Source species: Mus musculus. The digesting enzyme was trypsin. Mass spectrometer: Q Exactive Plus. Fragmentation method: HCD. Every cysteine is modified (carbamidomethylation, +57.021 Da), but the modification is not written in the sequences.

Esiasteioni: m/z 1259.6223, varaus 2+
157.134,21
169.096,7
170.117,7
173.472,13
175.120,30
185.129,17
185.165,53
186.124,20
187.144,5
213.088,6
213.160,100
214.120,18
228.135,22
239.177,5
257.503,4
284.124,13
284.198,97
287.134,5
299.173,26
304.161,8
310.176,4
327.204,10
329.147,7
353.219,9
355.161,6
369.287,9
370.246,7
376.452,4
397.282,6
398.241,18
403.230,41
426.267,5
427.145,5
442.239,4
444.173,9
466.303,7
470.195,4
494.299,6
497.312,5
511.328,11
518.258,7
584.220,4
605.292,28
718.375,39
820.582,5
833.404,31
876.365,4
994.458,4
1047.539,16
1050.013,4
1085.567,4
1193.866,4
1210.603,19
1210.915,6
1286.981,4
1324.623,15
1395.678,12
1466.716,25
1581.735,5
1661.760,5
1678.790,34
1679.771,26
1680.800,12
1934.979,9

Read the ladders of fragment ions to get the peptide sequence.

The 2+ precursor ion, m/z 1259.6223, has neutral mass 2517.230 Da.

Stepping through the y ions from the C-terminus, beginning from water plus a proton (19.018):
y1 175.120: +156.102 = R
y2 304.161: +129.041 = E
y3 403.230: +99.069 = V
y4 518.258: +115.028 = D
y5 605.292: +87.034 = S
y6 718.375: +113.083 = L/I
y7 833.404: +115.029 = D
y? 1047.539: +214.135 = a gap that may be L/I + T (this step gives no order)
y? 1210.603: +163.064 = Y
y? 1395.678: +185.075 = a gap that may be A + N, or G + Q (this step gives no order)
y? 1466.716: +71.038 = A
y? 1581.735: +115.019 = D
y? 1678.790: +97.055 = P
Subtract the last y ion from the whole peptide (MH+): 839.45 = a gap, left open

The b-ion series, read from the N-terminus, with a start of 1.007 (one proton):
b2 213.160: +212.153 = a gap that may be L/I + V (this step gives no order)
b3 284.198: +71.038 = A
b4 397.282: +113.084 = L/I
b5 511.328: +114.046 = N

Across the two ladders, b 511.328 to the complement of y 1678.790: 329.13 = a gap, left open

Combined: [212.153 Da]ALN[329.13 Da]PDA[185.075 Da]Y[214.135 Da]DLSDVER. These steps give only the mass of each gap. I and L are not distinguished.

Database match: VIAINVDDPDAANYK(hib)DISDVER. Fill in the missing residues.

- VI: calculated 212.152, observed 212.153
- VDD: calculated 329.122, observed 329.13
- AN: calculated 185.080, observed 185.075
- K(hib): calculated 214.132, observed 214.135
Calculated mass 2517.223 Da; observed 2517.230 Da.

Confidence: high
Peak annotations:
213.16: b2
284.20: b3
185.17: a2
403.23: y3
718.38: y6
1678.79: y14
833.40: y7
175.12: y1
605.29: y5
299.17: internal-AIN
1466.72: y12
228.14: internal-IN
157.13: internal-IA-CO
186.12: internal-NV-CO
1210.60: y9
214.12: internal-NV
398.24: internal-AINV
185.13: internal-IA
1047.54: y8
284.12: internal-PDA
1395.68: y11
511.33: b5
327.20: internal-INV
369.29: a4
444.17: internal-NVDD
304.16: y2
329.15: internal-NVD
518.26: y4
397.28: b4
355.16: internal-PDAA
213.09: internal-DP
494.30: b5-NH3
1661.76: y14-NH3
287.13: y2-NH3
1581.74: y13